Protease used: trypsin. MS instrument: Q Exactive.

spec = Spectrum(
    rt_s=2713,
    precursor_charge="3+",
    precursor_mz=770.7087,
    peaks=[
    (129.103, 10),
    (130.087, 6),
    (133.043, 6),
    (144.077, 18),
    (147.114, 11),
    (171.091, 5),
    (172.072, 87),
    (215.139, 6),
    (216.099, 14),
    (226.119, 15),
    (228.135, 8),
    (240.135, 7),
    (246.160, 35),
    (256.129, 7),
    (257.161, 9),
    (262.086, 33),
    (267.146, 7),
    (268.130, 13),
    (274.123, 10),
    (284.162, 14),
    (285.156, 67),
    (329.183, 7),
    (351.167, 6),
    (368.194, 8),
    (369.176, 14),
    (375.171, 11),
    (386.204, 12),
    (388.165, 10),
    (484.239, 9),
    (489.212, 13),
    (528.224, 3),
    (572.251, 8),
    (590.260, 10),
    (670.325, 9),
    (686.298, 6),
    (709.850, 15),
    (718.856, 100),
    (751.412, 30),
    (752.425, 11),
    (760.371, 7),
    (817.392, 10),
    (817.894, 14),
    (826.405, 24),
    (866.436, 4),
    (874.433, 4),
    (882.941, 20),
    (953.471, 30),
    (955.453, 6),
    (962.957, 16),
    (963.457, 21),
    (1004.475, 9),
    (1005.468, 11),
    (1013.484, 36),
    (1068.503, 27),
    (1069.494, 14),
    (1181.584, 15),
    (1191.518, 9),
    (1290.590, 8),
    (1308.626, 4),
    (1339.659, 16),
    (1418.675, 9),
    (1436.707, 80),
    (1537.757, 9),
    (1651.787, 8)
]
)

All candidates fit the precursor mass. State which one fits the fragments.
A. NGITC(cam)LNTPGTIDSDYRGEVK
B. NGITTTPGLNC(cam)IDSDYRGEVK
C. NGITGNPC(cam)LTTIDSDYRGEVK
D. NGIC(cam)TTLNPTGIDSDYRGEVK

A = NGITC(cam)LNTPGTIDSDYRGEVK. For the b and y ions, the match counts are 19 for A, 11 for B, 11 for C and 15 for D.

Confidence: very high
Peak labels:
718.856 → y13²⁺
172.072 → b2
1436.707 → y13
285.156 → b3
1013.484 → y18²⁺
262.086 → TC(cam) internal
751.412 → y6
953.471 → y8
1068.503 → y9
826.405 → y15²⁺
963.457 → y17²⁺ isotope
882.941 → y16²⁺
144.077 → a2
1339.659 → y12
962.957 → y17²⁺
1181.584 → y10
709.850 → y13-H2O²⁺
216.099 → NT internal
369.176 → b4-NH3
817.894 → y15-NH3²⁺
268.130 → b3-NH3
489.212 → TC(cam)LN internal
386.204 → b4
147.114 → y1
375.171 → ITC(cam) internal
274.123 → C(cam)L internal
129.103 → y1-H2O
388.165 → C(cam)LN internal
817.392 → y15-H2O²⁺
257.161 → a3
1004.475 → y18-H2O²⁺
1537.757 → y14
484.239 → PGTID internal
670.325 → y12²⁺
368.194 → b4-H2O
1651.787 → y15
228.135 → LN internal
267.146 → b3-H2O
256.129 → TPG internal
329.183 → LNT internal
760.371 → y14-H2O²⁺
130.087 → y1-NH3
133.043 → immonium C(cam)
215.139 → IT internal
874.433 → y16-NH3²⁺
866.436 → y7
528.224 → b5-H2O